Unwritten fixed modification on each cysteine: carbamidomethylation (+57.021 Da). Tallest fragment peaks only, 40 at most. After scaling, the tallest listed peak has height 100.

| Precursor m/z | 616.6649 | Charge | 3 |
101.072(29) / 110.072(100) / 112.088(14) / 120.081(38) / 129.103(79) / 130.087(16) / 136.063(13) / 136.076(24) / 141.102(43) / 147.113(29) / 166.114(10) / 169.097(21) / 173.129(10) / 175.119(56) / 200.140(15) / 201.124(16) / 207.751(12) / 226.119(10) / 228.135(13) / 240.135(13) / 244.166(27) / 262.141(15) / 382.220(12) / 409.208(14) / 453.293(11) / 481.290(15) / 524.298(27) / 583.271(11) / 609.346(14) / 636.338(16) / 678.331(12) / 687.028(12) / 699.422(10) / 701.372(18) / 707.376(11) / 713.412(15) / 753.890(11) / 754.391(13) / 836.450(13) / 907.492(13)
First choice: EKIDDLQVASLNLFDK, highly likely
Mods: none
Elemental formula: C82H134N20O28
Error: +2.8 ppm
Cleavages seen: 6 of 15
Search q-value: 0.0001
Order taken from the database: E1-V8, S10-L11, N12-L13
Fragment ions: 101.07: Q immonium, 120.08: F immonium, 129.10: y1-H2O, 130.09: y1-NH3, 147.11: y1, 240.14: b2-H2O, 262.14: y2, 409.21: y3, 583.27: b5-H2O, 636.34: y5, 836.45: y7, 907.49: y8

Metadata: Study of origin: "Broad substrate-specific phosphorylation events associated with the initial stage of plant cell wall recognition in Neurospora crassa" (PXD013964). The sample derives from Neurospora crassa. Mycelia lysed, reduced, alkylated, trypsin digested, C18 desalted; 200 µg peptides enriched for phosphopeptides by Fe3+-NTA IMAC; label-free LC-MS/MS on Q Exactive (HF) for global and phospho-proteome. The peptides result from digestion with trypsin.